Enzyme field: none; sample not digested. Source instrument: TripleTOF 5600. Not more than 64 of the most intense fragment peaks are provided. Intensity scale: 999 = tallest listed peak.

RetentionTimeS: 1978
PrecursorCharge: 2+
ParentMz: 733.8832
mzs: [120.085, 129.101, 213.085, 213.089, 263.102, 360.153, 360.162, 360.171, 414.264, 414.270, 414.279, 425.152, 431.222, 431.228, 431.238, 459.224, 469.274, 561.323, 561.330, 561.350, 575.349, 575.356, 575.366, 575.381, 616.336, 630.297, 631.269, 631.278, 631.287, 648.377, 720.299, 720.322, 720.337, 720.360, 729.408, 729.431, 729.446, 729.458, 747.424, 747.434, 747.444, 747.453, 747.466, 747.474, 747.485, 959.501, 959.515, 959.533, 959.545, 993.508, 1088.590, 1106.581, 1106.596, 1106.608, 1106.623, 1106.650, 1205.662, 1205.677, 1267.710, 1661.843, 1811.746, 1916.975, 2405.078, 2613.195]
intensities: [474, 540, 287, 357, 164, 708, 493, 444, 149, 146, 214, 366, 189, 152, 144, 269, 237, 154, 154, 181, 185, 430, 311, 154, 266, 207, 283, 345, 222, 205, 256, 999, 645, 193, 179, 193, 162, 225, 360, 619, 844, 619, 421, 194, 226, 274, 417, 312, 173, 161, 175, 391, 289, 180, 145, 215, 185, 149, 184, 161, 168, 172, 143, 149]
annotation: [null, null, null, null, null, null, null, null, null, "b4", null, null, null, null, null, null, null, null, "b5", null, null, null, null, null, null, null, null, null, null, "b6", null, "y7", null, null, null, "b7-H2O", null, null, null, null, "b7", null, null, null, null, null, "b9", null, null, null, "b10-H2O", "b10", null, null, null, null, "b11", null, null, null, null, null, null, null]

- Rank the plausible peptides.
  TAKLFSVPDFVGDA (prob. 99%)

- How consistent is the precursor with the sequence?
  Error in ppm: +4.5 (calculated m/z 733.8799).

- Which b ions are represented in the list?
  b4, b5, b6, b7, b9, b10 and b11.

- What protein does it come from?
  Major vault protein (MVP, Q14764), residues 558 to 571.

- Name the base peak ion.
  It is y7 at m/z 720.322: the last 7 residues (PDFVGDA), charge 1+.